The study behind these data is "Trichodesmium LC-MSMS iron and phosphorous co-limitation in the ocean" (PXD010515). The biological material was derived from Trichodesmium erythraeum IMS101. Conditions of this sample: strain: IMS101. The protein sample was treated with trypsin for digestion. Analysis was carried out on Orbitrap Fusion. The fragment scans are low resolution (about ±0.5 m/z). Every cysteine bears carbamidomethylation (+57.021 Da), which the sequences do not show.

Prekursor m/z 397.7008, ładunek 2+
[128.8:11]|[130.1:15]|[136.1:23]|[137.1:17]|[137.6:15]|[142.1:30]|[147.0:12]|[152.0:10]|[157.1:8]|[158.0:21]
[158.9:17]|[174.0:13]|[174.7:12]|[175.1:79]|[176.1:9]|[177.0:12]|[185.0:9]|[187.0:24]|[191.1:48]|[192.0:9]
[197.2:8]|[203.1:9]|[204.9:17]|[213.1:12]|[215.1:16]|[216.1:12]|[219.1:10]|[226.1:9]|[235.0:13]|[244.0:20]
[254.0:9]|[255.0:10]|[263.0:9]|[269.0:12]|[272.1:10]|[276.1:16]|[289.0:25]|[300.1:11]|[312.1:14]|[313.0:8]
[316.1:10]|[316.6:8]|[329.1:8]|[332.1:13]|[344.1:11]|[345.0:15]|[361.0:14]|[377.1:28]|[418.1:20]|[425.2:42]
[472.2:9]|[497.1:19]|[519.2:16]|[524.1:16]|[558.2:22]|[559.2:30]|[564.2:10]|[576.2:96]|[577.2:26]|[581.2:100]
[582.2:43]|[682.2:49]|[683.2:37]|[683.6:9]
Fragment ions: 175.1 = y1 +R; 418.1 = y3 +GW; 519.2 = y4 +T; 576.2 = y5 +G; 219.1 = b2 +AF; 276.1 = b3 +G; 377.1 = b4 +T; 157.1 = y1-H2O; 158.0 = y1-NH3; 344.1 = y2-NH3; 559.2 = y5-NH3; 191.1 = a2; 577.2 = y5 isotope
Ranking: {"AFGTGWR": 0.99}
PTMs: none | Monoisotopic mass: 793.3871 Da | Intensity explained: 32% | Bond coverage: 4 of 6 | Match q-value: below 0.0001 | Order not shown by the fragments: A1-F2, G5-W6